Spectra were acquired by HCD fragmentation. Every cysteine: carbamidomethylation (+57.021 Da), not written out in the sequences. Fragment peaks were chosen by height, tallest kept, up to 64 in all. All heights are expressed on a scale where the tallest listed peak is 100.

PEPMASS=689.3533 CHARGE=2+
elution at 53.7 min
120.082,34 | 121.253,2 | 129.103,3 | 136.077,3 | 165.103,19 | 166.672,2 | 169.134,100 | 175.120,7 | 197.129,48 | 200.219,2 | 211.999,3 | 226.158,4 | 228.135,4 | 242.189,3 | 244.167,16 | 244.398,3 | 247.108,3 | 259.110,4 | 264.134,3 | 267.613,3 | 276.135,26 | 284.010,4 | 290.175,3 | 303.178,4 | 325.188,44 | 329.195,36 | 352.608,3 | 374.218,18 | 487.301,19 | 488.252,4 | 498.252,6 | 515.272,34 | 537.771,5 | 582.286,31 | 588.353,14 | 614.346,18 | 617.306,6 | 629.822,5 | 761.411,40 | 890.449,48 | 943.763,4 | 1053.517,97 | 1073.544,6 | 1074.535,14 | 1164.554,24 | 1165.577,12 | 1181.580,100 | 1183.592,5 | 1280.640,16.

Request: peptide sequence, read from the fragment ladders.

The 2+ precursor ion, m/z 689.3533, has neutral mass 1376.692 Da.

y series read C-terminus first; origin at water plus a proton (19.018):
y1 175.120: +156.102 = R
y3 329.195: +154.075 = tentatively G + P, order unknown
y4 515.272: +186.077 = W
y5 614.346: +99.074 = V
y6 761.411: +147.065 = F
y7 890.449: +129.038 = E
y8 1053.517: +163.068 = Y
y9 1181.580: +128.063 = Q
y10 1280.640: +99.060 = V
Difference between MH+ and the last y ion: 97.06 = P

b series read N-terminus first; origin at a proton (1.007):
b2 197.129: +196.122 = tentatively P + V, order unknown
b3 325.188: +128.059 = Q
b4 488.252: +163.064 = Y

Sequence with mass gaps: PVQYEFVW[154.075]R.

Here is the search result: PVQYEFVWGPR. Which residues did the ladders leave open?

The gap of 154.075 is GP, calculated 154.074.
Whole peptide: calculated 1376.688 Da, measured 1376.692.

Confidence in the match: 99%
Peak annotations:
175.120,y1
329.195,y3
515.272,y4
614.346,y5
761.411,y6
890.449,y7
1053.517,y8
1181.580,y9
1280.640,y10
197.129,b2
325.188,b3
488.252,b4
498.252,y4-NH3
1164.554,y9-NH3
582.286,y9-H2O²⁺
169.134,a2
228.135,internal VQ
120.082,imm. F
136.077,imm. Y